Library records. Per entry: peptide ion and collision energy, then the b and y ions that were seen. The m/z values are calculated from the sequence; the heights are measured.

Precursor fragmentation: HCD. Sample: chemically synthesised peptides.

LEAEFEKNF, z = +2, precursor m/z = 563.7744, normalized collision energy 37
<peaks>
166.09=15 "y1",
243.13=100 "b2",
280.13=12 "y2",
314.17=17 "b3",
342.67=1 "y5^2",
408.22=38 "y3",
443.21=4 "b4",
537.27=13 "y4",
684.34=11 "y5",
719.32=16 "b6",
813.38=5 "y6",
884.41=10 "y7",
961.46=2 "b8",
1013.46=4 "y8"
</peaks>

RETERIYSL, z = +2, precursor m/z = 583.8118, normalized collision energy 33
<peaks>
132.10=30 "y1",
219.13=84 "y2",
286.15=25 "b2",
336.67=100 "b5^2",
387.20=14 "b3",
393.22=19 "b6^2",
474.75=44 "b7^2",
516.24=53 "b4",
518.26=59 "b8^2",
651.38=44 "y5",
672.34=5 "b5",
780.43=14 "y6",
881.47=64 "y7",
1010.52=75 "y8"
</peaks>

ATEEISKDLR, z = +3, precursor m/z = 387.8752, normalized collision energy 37
<peaks>
173.09=4 "b2",
175.12=22 "y1",
266.17=1 "y4^2",
288.20=100 "y2",
309.68=5 "y5^2",
366.22=2 "y6^2",
403.23=14 "y3",
531.32=7 "y4",
618.36=38 "y5",
731.44=14 "y6",
860.48=9 "y7"
</peaks>

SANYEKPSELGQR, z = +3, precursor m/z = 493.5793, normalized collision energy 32
<peaks>
159.08=20 "b2",
175.12=5 "y1",
237.15=2 "y4^2",
273.12=3 "b3",
303.18=2 "y2",
360.20=22 "y3",
393.71=8 "y7^2",
436.18=1 "b4",
457.76=16 "y8^2",
473.28=17 "y4",
522.28=5 "y9^2",
602.33=5 "y5",
603.81=13 "y10^2",
652.81=8 "b12^2",
660.83=24 "y11^2",
689.36=9 "y6",
696.35=3 "y12^2",
786.41=100 "y7",
914.51=12 "y8",
1043.55=6 "y9"
</peaks>

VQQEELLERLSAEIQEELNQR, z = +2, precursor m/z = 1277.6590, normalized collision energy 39
<peaks>
175.12=100 "y1",
228.13=81 "b2",
303.18=33 "y2",
356.19=33 "b3",
417.22=29 "y3",
485.24=19 "b4",
530.30=86 "y4",
614.28=29 "b5",
659.35=62 "y5",
727.36=19 "b6",
763.40=10 "b13^2",
788.39=19 "y6",
793.42=71 "y13^2",
840.45=10 "b7",
857.94=5 "y14^2",
914.48=5 "y15^2",
916.45=29 "y7",
971.02=52 "y16^2",
1029.53=57 "y8",
1035.54=38 "y17^2",
1125.59=24 "b9",
1126.57=14 "b19^2",
1158.57=24 "y9",
1164.10=5 "y19^2",
1229.61=24 "y10",
1238.67=10 "b10",
1316.64=57 "y11",
1325.71=10 "b11",
1396.74=10 "b12",
1429.73=43 "y12",
1525.79=48 "b13",
1638.87=10 "b14",
1766.93=5 "b15",
1895.97=10 "b16"
</peaks>

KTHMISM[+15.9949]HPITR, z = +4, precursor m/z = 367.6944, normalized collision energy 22
<peaks>
175.12=3 "y1",
184.11=3 "b3^2",
243.66=100 "y4^2",
249.63=1 "b4^2",
276.17=13 "y2",
306.17=3 "b5^2",
312.18=6 "y5^2",
324.18=1 "y8^3",
328.16=4 "b8^3",
367.86=13 "y9^3",
385.70=3 "y6^2",
389.25=15 "y3",
413.54=3 "y10^3",
423.20=1 "b7^2",
429.22=51 "y7^2",
447.23=24 "y11^3",
485.76=28 "y8^2",
486.30=38 "y4",
491.73=6 "b8^2",
498.25=5 "b4",
551.28=10 "y9^2",
623.36=6 "y5",
845.40=1 "b7"
</peaks>

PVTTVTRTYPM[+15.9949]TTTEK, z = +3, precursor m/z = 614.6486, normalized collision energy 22
<peaks>
197.13=15 "b2",
298.18=3 "b3",
412.20=1 "y7^2",
510.28=3 "b9^2",
672.83=7 "y11^2",
722.36=6 "y12^2",
772.88=12 "y13^2",
823.41=100 "y14^2",
872.94=11 "y15^2"
</peaks>

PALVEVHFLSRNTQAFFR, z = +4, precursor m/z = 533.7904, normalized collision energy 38
<peaks>
169.10=26 "b2",
175.12=18 "y1",
282.18=13 "b3",
322.19=4 "y2",
373.71=3 "b7^2",
381.25=6 "b4",
469.26=6 "y3",
508.60=28 "y12^3",
510.29=12 "b5",
520.28=2 "y8^2",
540.29=8 "y4",
541.62=5 "y13^3",
563.79=15 "y9^2",
584.64=2 "y14^3",
609.36=4 "b6",
617.66=8 "y15^3",
620.33=43 "y10^2",
655.35=5 "y16^3",
668.35=5 "y5",
679.03=3 "y17^3",
693.87=100 "y11^2",
746.42=1 "b7",
762.40=67 "y12^2",
769.40=3 "y6",
811.93=34 "y13^2",
876.45=56 "y14^2",
883.44=7 "y7",
925.99=36 "y15^2",
982.53=1 "y16^2"
</peaks>

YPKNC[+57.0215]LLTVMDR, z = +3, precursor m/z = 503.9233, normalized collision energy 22
<peaks>
175.12=5 "y1",
260.63=3 "y4^2",
261.12=2 "b2",
290.15=4 "y2",
311.15=10 "y5^2",
332.15=5 "b5^2",
367.70=7 "y6^2",
388.69=33 "b6^2",
421.19=30 "y3",
424.24=2 "y7^2",
445.23=25 "b7^2",
495.76=12 "b8^2",
520.25=32 "y4",
545.29=4 "b9^2",
621.30=100 "y5",
625.32=4 "y10^2",
663.29=8 "b5",
668.33=2 "b11^2",
673.85=23 "y11^2",
734.39=38 "y6",
776.38=19 "b6",
847.47=2 "y7",
889.46=10 "b7",
990.51=2 "b8"
</peaks>

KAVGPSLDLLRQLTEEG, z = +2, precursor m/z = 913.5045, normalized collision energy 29
<peaks>
200.14=30 "b2",
205.08=8 "y2",
299.21=89 "b3",
334.12=8 "y3",
356.23=58 "b4",
435.17=10 "y4",
453.28=4 "b5",
540.31=6 "b6",
548.26=4 "y5",
639.88=13 "b12^2",
653.40=20 "b7",
676.31=6 "y6",
696.42=50 "b13^2",
735.89=20 "y13^2",
746.95=45 "b14^2",
764.40=13 "y14^2",
768.43=42 "b8",
811.47=72 "b15^2",
813.94=19 "y15^2",
832.42=38 "y7",
849.46=8 "y16^2",
875.99=100 "b16^2",
881.51=7 "b9",
945.50=22 "y8",
994.59=11 "b10",
1058.58=67 "y9",
1150.69=10 "b11",
1173.61=43 "y10",
1286.70=18 "y11",
1373.73=10 "y12",
1391.84=6 "b13",
1470.78=39 "y13",
1527.80=49 "y14",
1626.87=6 "y15"
</peaks>

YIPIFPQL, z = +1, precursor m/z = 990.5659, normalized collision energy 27
<peaks>
260.16=3 "y2",
277.15=5 "b2",
357.21=100 "y3",
374.21=5 "b3",
487.29=6 "b4",
504.28=36 "y4",
634.36=24 "b5",
714.42=77 "y6",
731.41=2 "b6",
859.47=2 "b7"
</peaks>

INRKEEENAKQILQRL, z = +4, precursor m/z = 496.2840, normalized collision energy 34
<peaks>
132.10=9 "y1",
228.13=3 "b2",
256.67=2 "b4^2",
265.18=5 "y4^2",
288.20=8 "y2",
321.19=9 "b5^2",
384.24=5 "b3",
385.71=5 "b6^2",
416.26=63 "y3",
447.57=21 "b11^3",
449.80=4 "y7^2",
450.23=8 "b7^2",
485.26=4 "b12^3",
507.25=11 "b8^2",
512.33=10 "b4",
529.35=100 "y4",
542.34=3 "y9^2",
542.77=21 "b9^2",
585.67=1 "y14^3",
606.82=34 "b10^2",
617.68=2 "b15^3",
623.68=23 "y15^3",
641.37=5 "b5",
642.43=66 "y5",
670.85=23 "b11^2",
727.39=5 "b12^2",
770.49=29 "y6",
898.58=3 "y7",
899.46=3 "b7",
1013.50=4 "b8",
1084.54=6 "b9"
</peaks>